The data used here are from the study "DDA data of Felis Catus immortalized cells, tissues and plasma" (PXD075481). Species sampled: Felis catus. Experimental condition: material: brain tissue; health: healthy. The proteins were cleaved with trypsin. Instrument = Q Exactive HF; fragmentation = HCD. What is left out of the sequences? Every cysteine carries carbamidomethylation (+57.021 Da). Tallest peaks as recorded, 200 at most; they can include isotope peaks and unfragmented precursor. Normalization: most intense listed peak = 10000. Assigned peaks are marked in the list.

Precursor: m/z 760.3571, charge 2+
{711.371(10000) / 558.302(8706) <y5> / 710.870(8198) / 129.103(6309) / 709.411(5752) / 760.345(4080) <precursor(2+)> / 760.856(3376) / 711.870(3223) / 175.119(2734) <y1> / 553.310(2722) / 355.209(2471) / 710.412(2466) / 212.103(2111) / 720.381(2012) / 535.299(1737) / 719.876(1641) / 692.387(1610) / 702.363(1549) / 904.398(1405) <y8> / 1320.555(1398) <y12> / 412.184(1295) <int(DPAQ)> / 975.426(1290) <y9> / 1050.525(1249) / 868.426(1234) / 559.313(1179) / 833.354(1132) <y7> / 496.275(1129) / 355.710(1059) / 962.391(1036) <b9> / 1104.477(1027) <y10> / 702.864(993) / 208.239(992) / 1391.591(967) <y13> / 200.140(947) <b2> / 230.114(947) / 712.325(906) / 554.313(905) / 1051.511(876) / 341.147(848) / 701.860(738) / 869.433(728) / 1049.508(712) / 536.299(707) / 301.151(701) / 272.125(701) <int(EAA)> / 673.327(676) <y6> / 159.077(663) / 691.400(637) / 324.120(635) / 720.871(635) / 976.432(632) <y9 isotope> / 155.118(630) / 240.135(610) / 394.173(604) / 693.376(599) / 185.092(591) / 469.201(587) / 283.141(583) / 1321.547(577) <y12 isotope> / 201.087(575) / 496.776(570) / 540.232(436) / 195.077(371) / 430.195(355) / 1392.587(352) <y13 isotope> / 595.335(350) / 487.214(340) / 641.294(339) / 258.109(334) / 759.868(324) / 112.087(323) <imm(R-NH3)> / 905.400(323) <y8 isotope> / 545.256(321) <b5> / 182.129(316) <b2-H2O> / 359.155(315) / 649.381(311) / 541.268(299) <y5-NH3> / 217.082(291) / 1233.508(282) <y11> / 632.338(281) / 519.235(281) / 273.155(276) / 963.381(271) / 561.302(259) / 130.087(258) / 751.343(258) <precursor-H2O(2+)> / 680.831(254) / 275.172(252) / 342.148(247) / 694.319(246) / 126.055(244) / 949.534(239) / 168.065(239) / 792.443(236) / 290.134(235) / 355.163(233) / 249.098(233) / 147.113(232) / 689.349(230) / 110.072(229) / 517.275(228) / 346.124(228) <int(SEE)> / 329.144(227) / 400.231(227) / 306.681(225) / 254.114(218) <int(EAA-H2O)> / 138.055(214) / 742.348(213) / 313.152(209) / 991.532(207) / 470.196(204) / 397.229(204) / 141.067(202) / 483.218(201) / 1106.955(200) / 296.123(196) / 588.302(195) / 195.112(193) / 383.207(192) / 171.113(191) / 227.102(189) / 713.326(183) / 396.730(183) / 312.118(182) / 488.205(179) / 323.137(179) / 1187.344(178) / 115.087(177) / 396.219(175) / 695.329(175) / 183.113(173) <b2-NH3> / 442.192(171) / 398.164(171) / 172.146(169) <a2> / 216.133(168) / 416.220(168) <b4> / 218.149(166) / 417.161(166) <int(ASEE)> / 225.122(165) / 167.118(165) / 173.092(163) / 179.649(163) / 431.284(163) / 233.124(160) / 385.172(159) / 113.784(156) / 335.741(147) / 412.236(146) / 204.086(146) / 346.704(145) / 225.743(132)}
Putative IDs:
1) KASEEAACDPAQSR (confidence 0.90)
Precursor error: +17.3 ppm
Explained intensity: 25%
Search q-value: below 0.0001
Protein match: oxoglutarate dehydrogenase (succinyl-transferring) (OGDHL, A0ABI7WQU9)
Location: 76-89
Neutral mass: 1518.700 Da
Residues the ladder does not order: P10-S13